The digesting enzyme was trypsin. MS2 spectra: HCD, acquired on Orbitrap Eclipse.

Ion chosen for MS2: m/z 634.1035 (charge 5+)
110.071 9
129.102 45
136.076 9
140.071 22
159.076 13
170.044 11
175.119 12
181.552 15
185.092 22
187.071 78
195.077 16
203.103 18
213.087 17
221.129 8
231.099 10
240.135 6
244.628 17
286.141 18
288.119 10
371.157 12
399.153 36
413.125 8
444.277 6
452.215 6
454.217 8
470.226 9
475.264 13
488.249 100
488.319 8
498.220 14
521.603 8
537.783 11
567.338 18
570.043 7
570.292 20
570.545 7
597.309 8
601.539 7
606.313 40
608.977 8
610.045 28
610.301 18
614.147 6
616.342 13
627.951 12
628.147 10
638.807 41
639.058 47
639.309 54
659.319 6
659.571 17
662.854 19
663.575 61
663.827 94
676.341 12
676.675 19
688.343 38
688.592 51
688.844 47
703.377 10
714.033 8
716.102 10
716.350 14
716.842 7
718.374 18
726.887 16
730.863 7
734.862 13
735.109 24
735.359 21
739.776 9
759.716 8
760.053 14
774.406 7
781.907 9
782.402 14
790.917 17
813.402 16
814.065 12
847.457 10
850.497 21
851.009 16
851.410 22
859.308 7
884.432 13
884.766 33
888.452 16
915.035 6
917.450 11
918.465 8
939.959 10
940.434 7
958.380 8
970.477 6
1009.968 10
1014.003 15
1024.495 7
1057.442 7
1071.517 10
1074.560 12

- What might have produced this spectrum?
  ETGEVVDC(cam)HLSDMLQQLHSVNASKPSER - 0.99

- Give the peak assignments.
  imm(H): 110.07
y1: 175.12
a2: 203.10
b2-H2O: 213.09
b2: 231.10
y4++: 244.63
internal GEV: 286.14
b3: 288.12
b4-H2O: 399.15
internal DC(cam)H: 413.13
y4: 488.25
b5-H2O: 498.22
y10++: 537.78
y11-H2O++: 597.31
y11++: 606.31
y16+++: 608.98
y5: 616.34
y12++: 662.85
y18+++: 676.34
y18+++ isotope: 676.68
y6: 703.38
y19+++: 714.03
y13-NH3++: 718.37
y13++: 726.89
y20+++: 759.72
y20+++ isotope: 760.05
y7: 774.41
y14-H2O++: 781.91
y14-NH3++: 782.40
y14++: 790.92
y15++: 847.46
y22+++: 851.41
y23+++: 884.43
y23+++ isotope: 884.77
y8: 888.45
y24+++: 917.45
y17++: 970.48
y18++: 1014.00
y10: 1074.56

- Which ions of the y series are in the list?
  y1, y4, y5, y6, y7, y8, y10, y11, y12, y13, y14, y15, y16, y17, y18, y19, y20, y22, y23 and y24.

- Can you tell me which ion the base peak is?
  That's y4 at m/z 488.249, in other words the last 4 residues (PSER), charge 1+.